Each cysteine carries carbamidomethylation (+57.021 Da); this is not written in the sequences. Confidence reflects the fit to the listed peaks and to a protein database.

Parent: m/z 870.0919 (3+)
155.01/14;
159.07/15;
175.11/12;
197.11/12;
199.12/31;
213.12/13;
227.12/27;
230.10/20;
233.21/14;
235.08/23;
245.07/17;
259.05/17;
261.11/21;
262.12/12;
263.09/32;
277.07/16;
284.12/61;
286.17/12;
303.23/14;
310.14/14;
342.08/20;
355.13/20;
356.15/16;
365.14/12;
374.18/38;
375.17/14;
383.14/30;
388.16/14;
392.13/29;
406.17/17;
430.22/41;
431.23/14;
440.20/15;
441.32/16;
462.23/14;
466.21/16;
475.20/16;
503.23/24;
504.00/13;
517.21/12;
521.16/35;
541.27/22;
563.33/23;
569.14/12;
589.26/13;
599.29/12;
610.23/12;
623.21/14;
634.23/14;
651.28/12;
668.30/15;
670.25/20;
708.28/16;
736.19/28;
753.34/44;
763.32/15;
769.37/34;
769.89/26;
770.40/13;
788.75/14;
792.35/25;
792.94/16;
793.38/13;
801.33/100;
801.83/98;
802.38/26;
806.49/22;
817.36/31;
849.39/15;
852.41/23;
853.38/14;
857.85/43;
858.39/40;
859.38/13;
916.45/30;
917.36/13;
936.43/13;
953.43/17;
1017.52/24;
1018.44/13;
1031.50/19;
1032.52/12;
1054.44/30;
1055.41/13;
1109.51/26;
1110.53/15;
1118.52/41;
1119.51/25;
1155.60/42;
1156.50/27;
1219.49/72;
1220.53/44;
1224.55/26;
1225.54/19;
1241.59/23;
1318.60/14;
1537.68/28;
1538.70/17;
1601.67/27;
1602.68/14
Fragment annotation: 175.11 y1 +R, 303.23 y2 +Q, 440.20 y3 +H, 541.27 y4 +T, 670.25 y5 +E, 817.36 y6 +M(ox), 916.45 y7 +V, 1017.52 y8 +T, 1118.52 y9 +T, 1219.49 y10 +T, 1318.60 y11 +V, 753.34 y13^2 +GE, 1601.67 y14 +P, 801.33 y14^2, 857.85 y15^2 +L, 1109.51 y19^2, 263.09 b2 +FD, 392.13 b3 +E, 521.16 b4 +E, 668.30 b5 +F, 286.17 y2-17, 245.07 b2-18, 374.18 b3-18, 763.32 b6-18, 235.08 a2, 610.23 y10^2 or y16^3, 917.36 y7 isotope, 1018.44 y8 isotope, 1119.51 y9 isotope, 1220.53 y10 isotope, 1602.68 y14 isotope
Matches:
* FDEEFLILPGEVTTTVM(ox)ETHQR | very strong, 99%
Modifications: oxidation on M17
Precursor mass error: +0.5 ppm
Cleavages seen: 18 of 21
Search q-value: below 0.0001
From protein: Glycine--tRNA ligase beta subunit (glyS, Q10WA6)
Protein positions: 266-287
Taxon: Trichodesmium erythraeum
Precursor neutral mass: 2607.254 Da
Order taken from the database: F1-D2, G10-E11

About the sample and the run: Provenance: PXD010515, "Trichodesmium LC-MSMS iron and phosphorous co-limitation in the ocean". The sample derives from Trichodesmium erythraeum IMS101. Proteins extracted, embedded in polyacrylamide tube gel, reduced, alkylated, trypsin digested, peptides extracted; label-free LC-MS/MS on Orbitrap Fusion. Recorded for this sample: strain: IMS101. The digestion used trypsin. The measurements were made on Orbitrap Fusion. Fragment masses are of low resolution, good to about 0.5 m/z.